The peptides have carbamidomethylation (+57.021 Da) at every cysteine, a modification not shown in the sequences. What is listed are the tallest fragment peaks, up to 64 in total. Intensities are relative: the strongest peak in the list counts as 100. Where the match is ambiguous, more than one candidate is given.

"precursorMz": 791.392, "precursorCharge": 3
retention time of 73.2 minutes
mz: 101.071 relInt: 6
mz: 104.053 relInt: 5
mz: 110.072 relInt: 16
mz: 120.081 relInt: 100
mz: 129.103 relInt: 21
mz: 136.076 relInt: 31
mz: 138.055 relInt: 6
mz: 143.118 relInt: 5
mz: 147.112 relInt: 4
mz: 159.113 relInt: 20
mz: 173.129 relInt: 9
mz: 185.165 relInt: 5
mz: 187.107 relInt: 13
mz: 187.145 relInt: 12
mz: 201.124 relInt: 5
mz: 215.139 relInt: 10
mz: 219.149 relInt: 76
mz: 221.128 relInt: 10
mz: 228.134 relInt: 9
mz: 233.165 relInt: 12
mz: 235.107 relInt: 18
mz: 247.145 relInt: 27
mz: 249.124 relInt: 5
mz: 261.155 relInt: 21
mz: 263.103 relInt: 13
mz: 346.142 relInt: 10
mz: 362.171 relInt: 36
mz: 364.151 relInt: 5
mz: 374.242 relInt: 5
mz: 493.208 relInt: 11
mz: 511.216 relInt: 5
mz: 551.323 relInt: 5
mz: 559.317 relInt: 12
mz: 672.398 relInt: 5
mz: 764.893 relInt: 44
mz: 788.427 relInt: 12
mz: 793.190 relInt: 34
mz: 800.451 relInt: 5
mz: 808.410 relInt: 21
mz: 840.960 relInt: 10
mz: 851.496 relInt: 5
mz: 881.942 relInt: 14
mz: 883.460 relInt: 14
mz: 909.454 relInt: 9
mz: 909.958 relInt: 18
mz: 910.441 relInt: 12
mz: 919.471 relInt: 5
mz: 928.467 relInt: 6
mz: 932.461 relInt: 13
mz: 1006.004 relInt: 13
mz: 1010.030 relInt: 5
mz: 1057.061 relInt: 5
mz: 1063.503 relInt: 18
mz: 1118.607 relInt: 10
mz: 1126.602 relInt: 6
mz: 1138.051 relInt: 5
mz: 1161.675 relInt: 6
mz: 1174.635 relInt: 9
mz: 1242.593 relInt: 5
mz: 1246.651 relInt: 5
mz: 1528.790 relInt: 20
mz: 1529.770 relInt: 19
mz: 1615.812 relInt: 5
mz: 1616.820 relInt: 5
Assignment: VFDFTFSPEEMKQLNALNKN, probable
Modifications: none | Elemental formula: C107H162N26O33S | Theoretical neutral mass: 2371.1518 Da | Share of listed intensity explained: 56% | Protein match: Aldo-keto reductase family 1 member A1 (AKR1A1, P14550) | Location: 276-295 | Residues whose order the peaks leave open: V1-F2, P8-N15, A16-N18, K19-N20
Peaks accounted for: 120.081 imm F; 219.149 a2; 764.893 y13++; 362.171 b3; 247.145 b2; 261.155 y2; 808.410 y14++; 1528.790 y13; 235.107 int FS; 1063.503 y18++; 881.942 y15++; 263.103 int FD; 1006.004 y17++; 932.461 y16++; 559.317 y5; 346.142 int DFT-H2O; 221.128 int FT-CO; 228.134 int LN; 101.071 imm Q; 511.216 int FDFT; 1616.820 y14 M+1; 249.124 int FT; 364.151 int DFT; 104.053 imm M; 1615.812 y14

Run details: The sample under study is from Homo sapiens. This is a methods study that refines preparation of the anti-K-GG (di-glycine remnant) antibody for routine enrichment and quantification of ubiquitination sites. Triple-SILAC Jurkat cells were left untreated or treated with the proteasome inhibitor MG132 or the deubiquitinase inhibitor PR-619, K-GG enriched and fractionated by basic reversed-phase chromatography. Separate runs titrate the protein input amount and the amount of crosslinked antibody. Recorded for this sample: strain: Jurkat; extract: K-GG peptide immunoprecipitation; method: SILAC triple labelling (light/medium/heavy), basic reversed-phase fractionation; fraction: basic reversed-phase fraction 5. Precursors were fragmented using HCD.